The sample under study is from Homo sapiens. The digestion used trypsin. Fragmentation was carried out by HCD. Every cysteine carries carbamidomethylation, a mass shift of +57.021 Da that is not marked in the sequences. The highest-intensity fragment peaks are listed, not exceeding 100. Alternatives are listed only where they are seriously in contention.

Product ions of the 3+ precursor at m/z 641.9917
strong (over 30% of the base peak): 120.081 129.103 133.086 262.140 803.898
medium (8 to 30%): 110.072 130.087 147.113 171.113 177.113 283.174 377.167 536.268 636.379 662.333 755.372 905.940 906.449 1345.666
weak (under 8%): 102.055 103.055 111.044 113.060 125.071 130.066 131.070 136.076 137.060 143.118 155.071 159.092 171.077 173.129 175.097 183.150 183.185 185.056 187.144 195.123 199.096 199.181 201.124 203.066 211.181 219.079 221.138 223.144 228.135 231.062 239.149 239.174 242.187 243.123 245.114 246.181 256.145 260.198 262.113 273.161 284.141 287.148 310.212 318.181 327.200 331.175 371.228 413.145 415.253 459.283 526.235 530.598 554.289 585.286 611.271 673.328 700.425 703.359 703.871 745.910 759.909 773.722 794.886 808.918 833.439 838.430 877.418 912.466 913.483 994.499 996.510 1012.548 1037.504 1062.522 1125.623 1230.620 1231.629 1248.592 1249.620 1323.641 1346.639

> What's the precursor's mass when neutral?
Subtract 1.00728 from the m/z and multiply the result by 3: 1922.953 Da.

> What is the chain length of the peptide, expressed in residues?
It contains 16 residues.

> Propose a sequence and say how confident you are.
1. IGFPWSEIRNISFN(+0.98)DK [0.99]

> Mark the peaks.
102.055 imm. E
120.081 imm. F
129.103 y1-18
130.087 y1-17
143.118 a2
147.113 y1
159.092 imm. W
171.113 b2
245.114 y2-17
262.140 y2
318.181 b3
377.167 y3
536.268 y13^3
554.289 y9^2
585.286 y14^3
611.271 y5
662.333 y11^2
755.372 y12^2
794.886 y13-18^2
803.898 y13^2
905.940 y15^2
906.449 y15^2 13C
912.466 b8-18
994.499 y8
1323.641 y11